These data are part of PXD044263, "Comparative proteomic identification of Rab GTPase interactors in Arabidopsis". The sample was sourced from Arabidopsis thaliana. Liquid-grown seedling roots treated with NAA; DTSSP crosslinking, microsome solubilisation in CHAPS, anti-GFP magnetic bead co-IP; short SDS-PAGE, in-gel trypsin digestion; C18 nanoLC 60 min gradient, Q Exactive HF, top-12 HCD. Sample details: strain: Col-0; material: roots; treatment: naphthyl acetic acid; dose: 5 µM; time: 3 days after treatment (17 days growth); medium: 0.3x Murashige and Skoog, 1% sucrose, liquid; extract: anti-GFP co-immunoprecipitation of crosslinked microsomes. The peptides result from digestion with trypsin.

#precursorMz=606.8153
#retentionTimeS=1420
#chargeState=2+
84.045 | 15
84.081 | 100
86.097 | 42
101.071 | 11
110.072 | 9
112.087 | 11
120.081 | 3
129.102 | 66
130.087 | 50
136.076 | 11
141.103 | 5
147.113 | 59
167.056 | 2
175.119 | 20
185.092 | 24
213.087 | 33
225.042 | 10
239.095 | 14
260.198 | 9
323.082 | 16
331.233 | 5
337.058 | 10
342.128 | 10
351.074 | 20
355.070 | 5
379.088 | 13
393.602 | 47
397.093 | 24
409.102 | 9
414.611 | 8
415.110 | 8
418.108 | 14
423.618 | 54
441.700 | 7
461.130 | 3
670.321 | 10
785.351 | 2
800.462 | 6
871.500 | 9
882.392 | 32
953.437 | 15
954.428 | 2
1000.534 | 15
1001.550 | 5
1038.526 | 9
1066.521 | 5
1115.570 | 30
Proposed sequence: PDEATRPDALK
Est. probability: 99%
Elemental formula: C51H85N15O19
Precursor mass error: +1.2 ppm
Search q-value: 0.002
Neutral mass: 1211.616 Da
Peak annotations:
84.05  imm(E-H2O)
84.08  imm(K-NH3)
86.10  imm(L/I)
112.09  imm(R-NH3)
129.10  y1-H2O
130.09  y1-NH3
147.11  y1
185.09  a2
213.09  b2
260.20  y2
331.23  y3
342.13  b3
441.70  b8++
670.32  b6
800.46  y7
871.50  y8
882.39  b8
953.44  b9
1000.53  y9
1038.53  a10
1066.52  b10
1115.57  y10